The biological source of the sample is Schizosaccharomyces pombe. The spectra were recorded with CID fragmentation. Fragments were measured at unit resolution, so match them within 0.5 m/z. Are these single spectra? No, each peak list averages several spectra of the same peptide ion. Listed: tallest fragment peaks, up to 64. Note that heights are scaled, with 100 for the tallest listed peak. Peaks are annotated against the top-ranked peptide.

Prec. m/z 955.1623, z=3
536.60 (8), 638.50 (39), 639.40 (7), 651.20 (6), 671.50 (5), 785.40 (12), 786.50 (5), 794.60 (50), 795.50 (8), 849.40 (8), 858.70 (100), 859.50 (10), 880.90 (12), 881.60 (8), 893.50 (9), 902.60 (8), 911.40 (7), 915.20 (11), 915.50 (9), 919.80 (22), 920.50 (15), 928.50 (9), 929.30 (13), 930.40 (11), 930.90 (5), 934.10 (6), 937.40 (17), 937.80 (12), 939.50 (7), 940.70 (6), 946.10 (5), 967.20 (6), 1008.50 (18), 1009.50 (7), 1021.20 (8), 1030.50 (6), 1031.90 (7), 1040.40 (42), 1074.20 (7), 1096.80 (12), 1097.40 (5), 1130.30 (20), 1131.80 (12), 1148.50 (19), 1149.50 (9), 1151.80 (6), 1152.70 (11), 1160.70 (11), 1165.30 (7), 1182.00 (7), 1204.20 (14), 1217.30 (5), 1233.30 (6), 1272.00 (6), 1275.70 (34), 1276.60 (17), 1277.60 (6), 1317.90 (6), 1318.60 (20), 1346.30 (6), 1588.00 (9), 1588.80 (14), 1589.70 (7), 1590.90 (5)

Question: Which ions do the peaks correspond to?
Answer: y11^2 at 638.50, y5 at 651.20, b7 at 785.40, b7 13C at 786.50, y14^2 at 794.60, y15-H2O^2 at 849.40, y15^2 at 858.70, y7 at 893.50, y16^2 at 915.20, a8 at 920.50, b17^2 at 928.50, y8 at 1008.50, y8 13C at 1009.50, y18^2 at 1040.40, y19^2 at 1096.80, b10 at 1148.50, b10 13C at 1149.50, y20^2 at 1160.70, y21^2 at 1204.20, y11 at 1275.70, y23^2 at 1318.60, b14 at 1588.80, b14 13C at 1589.70

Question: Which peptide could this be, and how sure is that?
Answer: VEDLSQLYSIKPSQPGIDEIDTLFR
Chance of being right: 0.99

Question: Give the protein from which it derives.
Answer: Pre-mRNA-splicing factor sap61 (sap61, O59706), residues 104 to 128.

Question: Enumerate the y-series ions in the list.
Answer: y5, y7, y8, y11, y14, y15, y16, y18, y19, y20, y21 and y23.

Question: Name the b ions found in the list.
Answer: b7, b10, b14 and b17.

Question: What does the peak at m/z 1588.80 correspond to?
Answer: m/z 1588.80 = b14; the first 14 residues (VEDLSQLYSIKPSQ), charge 1+.